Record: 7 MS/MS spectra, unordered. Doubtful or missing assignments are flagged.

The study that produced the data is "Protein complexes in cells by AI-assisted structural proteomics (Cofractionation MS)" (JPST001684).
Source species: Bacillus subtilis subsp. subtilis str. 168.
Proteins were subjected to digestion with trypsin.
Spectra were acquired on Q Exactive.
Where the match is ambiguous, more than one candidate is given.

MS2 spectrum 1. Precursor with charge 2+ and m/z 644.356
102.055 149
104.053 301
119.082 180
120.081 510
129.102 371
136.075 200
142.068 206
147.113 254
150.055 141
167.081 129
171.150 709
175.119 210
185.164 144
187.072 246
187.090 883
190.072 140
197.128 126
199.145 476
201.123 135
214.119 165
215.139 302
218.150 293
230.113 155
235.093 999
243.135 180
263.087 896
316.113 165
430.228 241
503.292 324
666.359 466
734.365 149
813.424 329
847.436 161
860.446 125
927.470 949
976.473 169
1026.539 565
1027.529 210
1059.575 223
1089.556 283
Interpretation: VVIELVESE(me)EK (25%); or VVIELVE(me)SEEK (25%); or VVIELVESEE(me)K (25%)
Fragment annotation (first sequence):
- 147.113: y1
- 734.365: y6
- 847.436: y7
- 976.473: y8
- 1089.556: y9
- 199.145: b2
- 129.102: y1-H2O
- 171.150: a2
- 102.055: immonium E

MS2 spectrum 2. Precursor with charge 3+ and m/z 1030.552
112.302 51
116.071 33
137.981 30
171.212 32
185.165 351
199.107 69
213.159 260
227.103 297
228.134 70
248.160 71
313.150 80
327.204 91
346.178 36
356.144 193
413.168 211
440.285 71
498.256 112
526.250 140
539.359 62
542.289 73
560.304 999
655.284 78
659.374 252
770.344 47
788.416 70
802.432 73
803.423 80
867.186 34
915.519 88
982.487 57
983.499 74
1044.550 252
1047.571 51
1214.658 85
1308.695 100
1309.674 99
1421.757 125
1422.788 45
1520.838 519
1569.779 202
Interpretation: LVLNVGYSHPVEIVPEEGIEIE(me)VPSQTK (35%)
Fragment annotation:
- 248.160: y2
- 560.304: y5
- 659.374: y6
- 802.432: y7
- 915.519: y8
- 1044.550: y9
- 1214.658: y11
- 1569.779: y14
- 213.159: b2
- 440.285: b4
- 539.359: b5
- 1308.695: b12
- 1421.757: b13
- 1520.838: b14
- 116.071: y2-NH3++
- 542.289: y5-H2O
- 185.165: a2
- 199.107: internal PE-CO
- 227.103: internal PE
- 228.134: internal LN
- 313.150: internal PSQ
- 327.204: internal VLN
- 356.144: internal PEE
- 413.168: internal PEEG
- 526.250: internal PEEGI

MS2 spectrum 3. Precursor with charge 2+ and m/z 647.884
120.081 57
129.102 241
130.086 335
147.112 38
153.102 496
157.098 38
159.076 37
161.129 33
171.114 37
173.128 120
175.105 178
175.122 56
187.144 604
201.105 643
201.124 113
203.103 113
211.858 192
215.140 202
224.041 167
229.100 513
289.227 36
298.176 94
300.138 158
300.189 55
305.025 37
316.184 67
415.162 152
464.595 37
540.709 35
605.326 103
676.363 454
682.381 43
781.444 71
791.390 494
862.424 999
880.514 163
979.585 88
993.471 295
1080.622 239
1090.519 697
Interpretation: TITVVVE(me)TYKK (60%); or TITVVVETYK(me)K (30%)
Fragment annotation (first sequence):
- 147.112: y1
- 682.381: y5
- 781.444: y6
- 880.514: y7
- 979.585: y8
- 1080.622: y9
- 215.140: b2
- 316.184: b3
- 129.102: y1-H2O
- 130.086: y1-NH3
- 298.176: b3-H2O
- 187.144: a2
- 300.189: internal TVV

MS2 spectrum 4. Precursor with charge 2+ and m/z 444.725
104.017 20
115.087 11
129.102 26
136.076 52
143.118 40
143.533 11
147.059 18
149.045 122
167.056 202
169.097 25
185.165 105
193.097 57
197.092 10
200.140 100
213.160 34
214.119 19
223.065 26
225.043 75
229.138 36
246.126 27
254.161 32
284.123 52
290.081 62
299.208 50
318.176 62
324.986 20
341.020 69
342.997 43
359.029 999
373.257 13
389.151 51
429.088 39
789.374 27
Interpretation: VNELDE(me)R (35%)
Fragment annotation:
- 318.176: y2
- 789.374: y6
- 214.119: b2
- 197.092: b2-NH3

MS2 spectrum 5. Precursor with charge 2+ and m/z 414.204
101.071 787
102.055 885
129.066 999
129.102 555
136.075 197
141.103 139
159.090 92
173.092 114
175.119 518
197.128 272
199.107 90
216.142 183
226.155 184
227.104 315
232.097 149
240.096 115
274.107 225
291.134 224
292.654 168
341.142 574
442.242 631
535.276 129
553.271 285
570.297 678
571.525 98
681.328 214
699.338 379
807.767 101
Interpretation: GAEQN(-nh3)GIR (70%)
Fragment annotation:
- 175.119: y1
- 442.242: y4
- 570.297: y5
- 699.338: y6
- 129.066: b2
- 553.271: y5-NH3
- 681.328: y6-H2O
- 240.096: b3-H2O
- 101.071: a2
- 102.055: immonium E

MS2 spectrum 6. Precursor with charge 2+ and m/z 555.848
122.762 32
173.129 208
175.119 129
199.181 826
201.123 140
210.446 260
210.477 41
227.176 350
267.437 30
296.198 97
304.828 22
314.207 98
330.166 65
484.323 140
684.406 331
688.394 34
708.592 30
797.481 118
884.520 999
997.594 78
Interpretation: ILSLEAPVLR (99%)
Termini: one end was not made by the enzyme
Residues the ladder does not order: E5-A6, P7-L9
Fragment annotation:
- 175.119: y1
- 484.323: y4
- 684.406: y6
- 797.481: y7
- 884.520: y8
- 997.594: y9
- 227.176: b2
- 314.207: b3
- 296.198: b3-H2O
- 199.181: a2
- 173.129: internal LS-CO
- 201.123: internal LS
- 330.166: internal SLE

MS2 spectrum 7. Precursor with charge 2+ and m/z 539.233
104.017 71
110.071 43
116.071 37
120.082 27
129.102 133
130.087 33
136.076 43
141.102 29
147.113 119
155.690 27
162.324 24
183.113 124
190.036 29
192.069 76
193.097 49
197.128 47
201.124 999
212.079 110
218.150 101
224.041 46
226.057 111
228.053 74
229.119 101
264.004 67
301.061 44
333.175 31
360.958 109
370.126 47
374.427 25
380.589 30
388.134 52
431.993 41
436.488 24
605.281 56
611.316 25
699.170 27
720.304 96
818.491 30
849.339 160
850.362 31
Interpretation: DLEDEE(me)DAK (45%); or DLEDE(me)EDAK (40%)
Fragment annotation (first sequence):
- 147.113: y1
- 218.150: y2
- 333.175: y3
- 605.281: y5
- 720.304: y6
- 849.339: y7
- 229.119: b2
- 129.102: y1-H2O
- 130.087: y1-NH3
- 201.124: a2
- 370.126: internal DEE(me)-H2O
- 388.134: internal DEE(me)